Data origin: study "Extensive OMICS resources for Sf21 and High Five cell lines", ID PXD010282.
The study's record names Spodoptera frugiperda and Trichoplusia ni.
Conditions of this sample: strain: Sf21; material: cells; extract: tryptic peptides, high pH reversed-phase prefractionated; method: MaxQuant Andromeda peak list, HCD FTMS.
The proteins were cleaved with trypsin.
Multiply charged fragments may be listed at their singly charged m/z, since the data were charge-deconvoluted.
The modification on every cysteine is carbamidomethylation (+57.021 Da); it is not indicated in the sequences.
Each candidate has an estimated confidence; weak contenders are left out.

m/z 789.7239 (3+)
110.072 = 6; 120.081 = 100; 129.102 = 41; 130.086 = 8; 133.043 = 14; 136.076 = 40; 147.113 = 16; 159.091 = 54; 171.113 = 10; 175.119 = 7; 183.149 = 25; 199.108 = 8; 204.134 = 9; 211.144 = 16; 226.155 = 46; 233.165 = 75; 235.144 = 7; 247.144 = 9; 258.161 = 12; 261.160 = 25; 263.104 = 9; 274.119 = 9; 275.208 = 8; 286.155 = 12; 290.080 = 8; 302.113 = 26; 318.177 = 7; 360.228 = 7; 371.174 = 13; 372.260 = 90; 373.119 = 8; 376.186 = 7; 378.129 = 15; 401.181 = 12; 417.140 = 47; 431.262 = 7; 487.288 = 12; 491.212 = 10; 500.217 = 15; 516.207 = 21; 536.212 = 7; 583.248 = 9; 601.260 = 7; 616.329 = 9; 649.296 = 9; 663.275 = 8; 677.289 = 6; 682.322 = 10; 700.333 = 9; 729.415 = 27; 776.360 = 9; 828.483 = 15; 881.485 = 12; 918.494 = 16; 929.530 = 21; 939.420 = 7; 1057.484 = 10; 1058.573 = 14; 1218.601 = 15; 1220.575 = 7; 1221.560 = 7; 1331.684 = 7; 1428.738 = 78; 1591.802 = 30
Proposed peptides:
* LFDDWVYPLCETVLEDPKK [99%]
Modified residues: only the fixed ones
Chemical formula: C110H163N23O33S
Mass error: -0.2 ppm
Matched intensity: 86%
Bonds covered: 17 of 18
Observed mass: 2366.150 Da
Residues whose order the peaks leave open: L1-F2
Fragment assignments:
| m/z | ion |
|---|---|
| 120.081 | immonium F |
| 129.102 | y1-H2O |
| 130.086 | y1-NH3 |
| 133.043 | immonium C(cam) |
| 136.076 | immonium Y |
| 147.113 | y1 |
| 159.091 | immonium W |
| 183.149 | int PL-CO |
| 211.144 | int PL |
| 226.155 | int PK |
| 233.165 | a2 |
| 235.144 | y4-H2O(2+) |
| 258.161 | int WV-CO |
| 261.160 | b2 |
| 263.104 | int FD |
| 274.119 | int LC |
| 275.208 | y2 |
| 286.155 | int WV |
| 290.080 | int CE |
| 302.113 | int DW |
| 371.174 | int PLC |
| 372.260 | y3 |
| 376.186 | b3 |
| 378.129 | int FDD |
| 401.181 | int DWV |
| 417.140 | int DDW |
| 487.288 | y4 |
| 491.212 | b4 |
| 500.217 | int PLCE |
| 516.207 | int DDWV |
| 616.329 | y5 |
| 649.296 | a5 |
| 677.289 | b5 |
| 700.333 | int PLCETV |
| 729.415 | y6 |
| 776.360 | b6 |
| 828.483 | y7 |
| 929.530 | y8 |
| 939.420 | b7 |
| 1058.573 | y9 |
| 1218.601 | y10 |
| 1331.684 | y11 |
| 1428.738 | y12 |
| 1591.802 | y13 |